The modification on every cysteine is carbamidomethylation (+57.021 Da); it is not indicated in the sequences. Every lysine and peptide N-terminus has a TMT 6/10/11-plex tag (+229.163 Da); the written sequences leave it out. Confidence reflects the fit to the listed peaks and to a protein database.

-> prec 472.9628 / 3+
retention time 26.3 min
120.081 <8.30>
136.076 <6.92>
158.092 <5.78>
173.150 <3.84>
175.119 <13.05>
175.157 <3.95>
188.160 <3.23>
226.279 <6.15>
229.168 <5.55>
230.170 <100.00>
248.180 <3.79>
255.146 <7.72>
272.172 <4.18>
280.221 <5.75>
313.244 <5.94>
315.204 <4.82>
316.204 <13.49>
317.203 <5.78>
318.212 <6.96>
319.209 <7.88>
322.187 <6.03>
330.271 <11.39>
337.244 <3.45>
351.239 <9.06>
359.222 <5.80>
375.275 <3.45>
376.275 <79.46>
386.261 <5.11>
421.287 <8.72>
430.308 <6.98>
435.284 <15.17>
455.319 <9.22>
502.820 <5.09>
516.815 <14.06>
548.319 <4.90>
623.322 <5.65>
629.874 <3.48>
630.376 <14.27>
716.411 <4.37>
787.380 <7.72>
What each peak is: 136.076 [imm. Y]; 158.092 [y1-NH3]; 175.119 [y1]; 230.170 [whole tag]; 255.146 [y2-NH3]; 272.172 [y2]; 351.239 [b2(2+)]; 435.284 [b4(2+)]; 516.815 [b5(2+)]; 548.319 [y4]; 716.411 [y6]
Ranked matches:
  KNPAYIPR - 0.99
Modifications: only the fixed ones
Intensity explained: 41%
Backbone bonds with an ion: 5 of 7
From protein: Protein CASC3 (CASC3, O15234)
Protein positions: 177-184
Species: Homo sapiens
Measured neutral mass: 1415.867 Da
Order not shown by the fragments: K1-N2, P3-A4

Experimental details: The specimen is from Homo sapiens. Sample details: strain: SaOS-2; material: osteosarcoma cells; tmt mix: MST4 overexpression and empty vector control, three replicates each. Protease: trypsin. Instrument: Orbitrap Fusion, HCD.